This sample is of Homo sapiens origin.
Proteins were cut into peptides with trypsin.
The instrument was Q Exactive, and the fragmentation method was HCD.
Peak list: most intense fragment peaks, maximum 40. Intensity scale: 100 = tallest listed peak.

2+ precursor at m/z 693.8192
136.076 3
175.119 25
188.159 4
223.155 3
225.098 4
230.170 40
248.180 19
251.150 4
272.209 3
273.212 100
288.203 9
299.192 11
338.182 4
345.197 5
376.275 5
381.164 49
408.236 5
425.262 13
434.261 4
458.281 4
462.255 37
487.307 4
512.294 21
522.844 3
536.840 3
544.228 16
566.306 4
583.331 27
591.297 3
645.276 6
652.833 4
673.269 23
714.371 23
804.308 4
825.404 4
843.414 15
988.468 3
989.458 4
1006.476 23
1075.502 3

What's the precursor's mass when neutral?
Multiplying (m/z − 1.00728) by 2 gives a neutral mass of 1385.624 Da.

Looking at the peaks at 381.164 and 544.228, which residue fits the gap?
A residue mass of 163.063, that of tyrosine (Y), matches the observed gap of 163.064.

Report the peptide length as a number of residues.
The peptide has 9 residues.

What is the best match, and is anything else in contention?
1. [+229.1629]-C[+47.9847]YEMASHLR [probable]

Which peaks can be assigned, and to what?
381.164: b1; 230.170: intact tag; 583.331: y5; 175.119: y1; 1006.476: y8; 673.269: b3; 714.371: y6; 512.294: y4; 544.228: b2; 843.414: y7; 425.262: y3; 288.203: y2; 645.276: a3; 408.236: y3-NH3; 989.458: y8-NH3; 825.404: y7-H2O; 225.098: SH internal; 251.150: HL internal; 338.182: SHL internal; 566.306: y5-NH3; 804.308: b4; 988.468: y8-H2O; 136.076: imm Y; 223.155: HL-CO internal

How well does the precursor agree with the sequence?
m/z calculated: 693.8208. Resulting error: -2.3 ppm.

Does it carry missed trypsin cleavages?
No site was missed.

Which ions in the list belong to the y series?
y1, y2, y3, y4, y5, y6, y7 and y8.